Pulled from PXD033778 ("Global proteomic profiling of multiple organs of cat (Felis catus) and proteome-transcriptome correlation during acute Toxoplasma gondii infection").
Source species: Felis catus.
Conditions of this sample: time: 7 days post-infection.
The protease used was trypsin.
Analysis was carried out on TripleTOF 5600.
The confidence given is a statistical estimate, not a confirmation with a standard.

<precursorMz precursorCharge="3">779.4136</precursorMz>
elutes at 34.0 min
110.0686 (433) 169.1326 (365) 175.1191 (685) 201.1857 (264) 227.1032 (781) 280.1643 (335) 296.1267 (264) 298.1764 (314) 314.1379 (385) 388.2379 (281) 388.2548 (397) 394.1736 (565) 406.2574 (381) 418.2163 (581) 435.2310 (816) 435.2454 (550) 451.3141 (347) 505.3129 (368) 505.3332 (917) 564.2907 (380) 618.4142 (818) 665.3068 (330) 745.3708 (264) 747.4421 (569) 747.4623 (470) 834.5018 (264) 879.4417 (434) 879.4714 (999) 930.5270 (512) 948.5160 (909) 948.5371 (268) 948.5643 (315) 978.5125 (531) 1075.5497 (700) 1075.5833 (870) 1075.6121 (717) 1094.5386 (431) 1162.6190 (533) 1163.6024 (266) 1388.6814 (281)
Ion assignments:
| m/z | ion |
|---|---|
| 175.1191 | y1 +R |
| 435.2310 | y3 +PY |
| 879.4714 | y7 |
| 978.5125 | y8 +V |
| 1075.5833 | y9 +P |
| 1162.6190 | y10 +S |
| 1388.6814 | y12 +PE |
| 406.2574 | b1 +(+304.21)-T |
| 505.3332 | b2 +V |
| 618.4142 | b3 +I |
| 747.4623 | b4 +E |
| 834.5018 | b5 +S |
| 948.5371 | b6 +N |
| 418.2163 | y3-NH3 |
| 930.5270 | b6-H2O |
| 227.1032 | int(PE) |
| 280.1643 | int(PVT-H2O) |
| 296.1267 | int(PES-H2O) |
| 298.1764 | int(PVT) |
| 314.1379 | int(PES) |
Proposed sequence: (+304.21)-TVIESNPESPVTITEPYR
Probability: 0.99
PTMs: an iTRAQ 8-plex tag on the N-terminus
Theoretical neutral mass: 2335.2214 Da
Backbone bonds with an ion: 12 of 17
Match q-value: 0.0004
From protein: Gem nuclear organelle associated protein 5 (GEMIN5, A0ABI7WZC7)
Protein positions: 616-633
Organism: Felis catus